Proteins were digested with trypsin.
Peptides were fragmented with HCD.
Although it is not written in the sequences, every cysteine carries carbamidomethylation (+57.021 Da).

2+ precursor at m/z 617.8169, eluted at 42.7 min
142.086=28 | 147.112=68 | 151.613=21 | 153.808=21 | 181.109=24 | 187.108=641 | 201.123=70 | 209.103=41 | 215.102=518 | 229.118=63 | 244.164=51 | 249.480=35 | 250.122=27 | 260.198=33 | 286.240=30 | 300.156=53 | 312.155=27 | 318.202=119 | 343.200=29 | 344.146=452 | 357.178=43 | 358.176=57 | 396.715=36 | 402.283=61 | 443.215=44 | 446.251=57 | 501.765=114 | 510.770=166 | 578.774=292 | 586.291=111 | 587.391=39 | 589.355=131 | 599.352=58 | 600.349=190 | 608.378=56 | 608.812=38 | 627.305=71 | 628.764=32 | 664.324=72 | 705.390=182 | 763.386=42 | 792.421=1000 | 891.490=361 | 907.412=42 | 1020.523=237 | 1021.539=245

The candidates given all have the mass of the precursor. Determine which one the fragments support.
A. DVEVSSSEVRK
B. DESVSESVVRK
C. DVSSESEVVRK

A fits best.

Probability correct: 0.99
Annotated peaks:
  147.112 y1
  187.108 a2
  201.123 VE-CO internal
  215.102 b2
  229.118 VE internal
  344.146 b3
  396.715 y7^2
  402.283 y3
  443.215 b4
  446.251 y8^2
  501.765 y9-H2O^2
  510.770 y9^2
  600.349 y5-H2O
  608.812 precursor-H2O^2
  705.390 y6
  792.421 y7
  891.490 y8
  1020.523 y9